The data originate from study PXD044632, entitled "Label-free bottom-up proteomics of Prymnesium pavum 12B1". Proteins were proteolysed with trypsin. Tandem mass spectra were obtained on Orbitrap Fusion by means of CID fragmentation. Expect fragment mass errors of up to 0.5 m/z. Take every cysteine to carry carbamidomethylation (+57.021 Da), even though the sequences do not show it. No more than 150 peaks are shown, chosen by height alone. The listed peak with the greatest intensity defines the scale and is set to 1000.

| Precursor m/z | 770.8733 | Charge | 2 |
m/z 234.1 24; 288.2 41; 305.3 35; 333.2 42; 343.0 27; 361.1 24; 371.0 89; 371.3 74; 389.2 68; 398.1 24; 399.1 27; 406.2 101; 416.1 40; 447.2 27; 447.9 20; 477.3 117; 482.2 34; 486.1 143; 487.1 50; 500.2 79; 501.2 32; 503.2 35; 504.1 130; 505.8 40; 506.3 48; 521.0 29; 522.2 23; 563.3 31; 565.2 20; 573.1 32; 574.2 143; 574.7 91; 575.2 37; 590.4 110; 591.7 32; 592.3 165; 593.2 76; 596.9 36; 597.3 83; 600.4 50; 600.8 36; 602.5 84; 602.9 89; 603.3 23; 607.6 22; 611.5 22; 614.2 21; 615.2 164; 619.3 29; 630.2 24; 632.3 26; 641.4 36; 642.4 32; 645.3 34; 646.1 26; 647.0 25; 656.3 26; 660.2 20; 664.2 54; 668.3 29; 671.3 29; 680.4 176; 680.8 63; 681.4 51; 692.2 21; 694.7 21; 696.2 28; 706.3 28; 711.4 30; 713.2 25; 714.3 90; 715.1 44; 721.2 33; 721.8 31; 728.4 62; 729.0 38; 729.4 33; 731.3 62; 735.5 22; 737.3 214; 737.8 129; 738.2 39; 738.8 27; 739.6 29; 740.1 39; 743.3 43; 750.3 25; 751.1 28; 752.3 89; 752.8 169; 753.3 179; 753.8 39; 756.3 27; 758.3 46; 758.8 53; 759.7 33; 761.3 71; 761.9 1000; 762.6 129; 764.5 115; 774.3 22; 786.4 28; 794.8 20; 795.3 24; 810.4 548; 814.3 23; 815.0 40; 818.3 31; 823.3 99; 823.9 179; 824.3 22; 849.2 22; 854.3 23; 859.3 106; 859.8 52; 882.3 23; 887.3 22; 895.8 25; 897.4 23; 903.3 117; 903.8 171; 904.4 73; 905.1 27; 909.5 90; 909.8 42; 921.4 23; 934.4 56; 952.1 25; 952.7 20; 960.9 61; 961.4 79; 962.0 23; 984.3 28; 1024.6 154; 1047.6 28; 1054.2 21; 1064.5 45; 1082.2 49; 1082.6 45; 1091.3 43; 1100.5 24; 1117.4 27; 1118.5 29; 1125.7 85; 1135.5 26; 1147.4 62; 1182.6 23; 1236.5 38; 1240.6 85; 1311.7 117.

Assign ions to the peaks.
* 234.1 = y2
* 305.3 = y3
* 406.2 = y4
* 477.3 = y5
* 590.4 = y6
* 753.3 = y7
* 810.4 = y8
* 909.5 = y9
* 1024.6 = y10
* 1125.7 = y11
* 1240.6 = y12
* 1311.7 = y13
* 416.1 = b4
* 632.3 = b6
* 731.3 = b7
* 1064.5 = b10
* 1135.5 = b11
* 1236.5 = b12
* 288.2 = y3-NH3
* 399.1 = b4-NH3
* 500.2 = b5-NH3
* 615.2 = b6-NH3
* 714.3 = b7-NH3
* 1118.5 = b11-NH3
* 761.9 = precursor-H2O^2
* 501.2 = b5-NH3 13C

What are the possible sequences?
QTADTDVGYLATASK (secure, 99%)

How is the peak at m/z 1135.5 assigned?
The peak at m/z 1135.5 is assigned to b11, which represents the first 11 residues (QTADTDVGYLA), charge 1+.

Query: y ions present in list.
y2, y3, y4, y5, y6, y7, y8, y9, y10, y11, y12 and y13.

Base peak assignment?
It is precursor-H2O^2 at m/z 761.9: the whole peptide after loss of water.

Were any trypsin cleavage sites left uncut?
None present.